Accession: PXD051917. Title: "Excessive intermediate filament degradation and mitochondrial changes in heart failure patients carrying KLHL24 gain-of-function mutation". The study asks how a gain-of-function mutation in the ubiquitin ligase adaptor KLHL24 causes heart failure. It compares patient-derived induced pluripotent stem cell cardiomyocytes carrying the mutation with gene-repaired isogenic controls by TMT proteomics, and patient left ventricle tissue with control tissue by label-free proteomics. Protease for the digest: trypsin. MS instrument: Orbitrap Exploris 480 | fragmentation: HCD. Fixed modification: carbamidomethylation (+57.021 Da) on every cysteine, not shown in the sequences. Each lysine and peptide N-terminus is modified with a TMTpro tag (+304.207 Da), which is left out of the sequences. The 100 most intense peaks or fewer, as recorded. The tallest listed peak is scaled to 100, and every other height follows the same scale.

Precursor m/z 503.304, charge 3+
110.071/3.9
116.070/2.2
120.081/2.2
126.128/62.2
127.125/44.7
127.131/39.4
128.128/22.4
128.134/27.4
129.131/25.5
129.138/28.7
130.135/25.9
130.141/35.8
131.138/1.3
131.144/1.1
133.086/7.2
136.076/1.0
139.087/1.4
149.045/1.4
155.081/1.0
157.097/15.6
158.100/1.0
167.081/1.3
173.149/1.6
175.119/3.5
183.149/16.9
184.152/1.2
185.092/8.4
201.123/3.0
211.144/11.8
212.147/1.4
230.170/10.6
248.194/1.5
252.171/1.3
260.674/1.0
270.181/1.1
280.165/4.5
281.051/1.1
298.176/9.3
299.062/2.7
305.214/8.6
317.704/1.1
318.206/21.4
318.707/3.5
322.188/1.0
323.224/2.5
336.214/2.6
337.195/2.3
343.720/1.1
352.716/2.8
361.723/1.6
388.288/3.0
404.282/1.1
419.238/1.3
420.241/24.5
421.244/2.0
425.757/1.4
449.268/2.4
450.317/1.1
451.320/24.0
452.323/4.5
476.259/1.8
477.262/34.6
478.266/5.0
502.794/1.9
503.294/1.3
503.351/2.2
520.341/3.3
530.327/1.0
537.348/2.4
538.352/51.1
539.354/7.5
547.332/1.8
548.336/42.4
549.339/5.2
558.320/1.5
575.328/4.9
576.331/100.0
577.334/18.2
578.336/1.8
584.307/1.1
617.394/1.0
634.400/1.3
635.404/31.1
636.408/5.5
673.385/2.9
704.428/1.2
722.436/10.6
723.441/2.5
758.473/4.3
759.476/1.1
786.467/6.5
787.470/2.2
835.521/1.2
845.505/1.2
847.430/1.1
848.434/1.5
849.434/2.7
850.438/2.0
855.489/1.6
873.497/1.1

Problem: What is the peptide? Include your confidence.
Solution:
  N(deam)GVPLSPSK: very high

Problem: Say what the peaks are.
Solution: 576.331 (b_3), 126.128 (tag reporter), 538.352 (y_2), 127.125 (tag reporter), 548.336 (a_3), 127.131 (tag reporter), 130.141 (tag reporter), 477.262 (b_2), 635.404 (y_3), 129.138 (tag reporter), 128.134 (tag reporter), 130.135 (tag reporter), 129.131 (tag reporter), 420.241 (b_1), 451.320 (y_1), 128.128 (tag reporter), 318.206 (y_3^2), 577.334 (b_3+i), 183.149 (internal PL-CO), 157.097 (internal GV), 211.144 (internal PL), 722.436 (y_4), 298.176 (internal PLS), 305.214 (whole tag), 185.092 (internal SP), 539.354 (y_2+i), 786.467 (b_5), 636.408 (y_3+i), 549.339 (a_3+i), 478.266 (b_2+i), 452.323 (y_1+i), 280.165 (internal PLS-H2O), 758.473 (a_5), 318.707 (y_3^2+i), 520.341 (y_2-H2O), 201.123 (internal LS), 673.385 (b_4), 352.716 (y_4-H2O^2), 723.441 (y_4+i), 449.268 (a_2), 787.470 (b_5+i), 421.244 (b_1+i), 578.336 (b_3+2i), 855.489 (b_6-H2O), 361.723 (y_4^2), 558.320 (b_3-H2O), 212.147 (internal PL+i), 131.138 (tag reporter), 167.081 (internal SP-H2O), 845.505 (a_6), 184.152 (internal PL-CO+i), 704.428 (y_4-H2O), 835.521 (y_5), 759.476 (a_5+i), 873.497 (b_6), 131.144 (tag reporter), 260.674 (y_2-H2O^2), 158.100 (internal GV+i), 617.394 (y_3-H2O)

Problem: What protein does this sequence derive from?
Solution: Myomesin-1 (MYOM1, P52179), residues 446 to 454.

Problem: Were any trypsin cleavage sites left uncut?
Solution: No missed cleavages.

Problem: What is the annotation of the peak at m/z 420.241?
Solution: For m/z 420.241, the assignment is b_1: the first residue (N), charge 1+.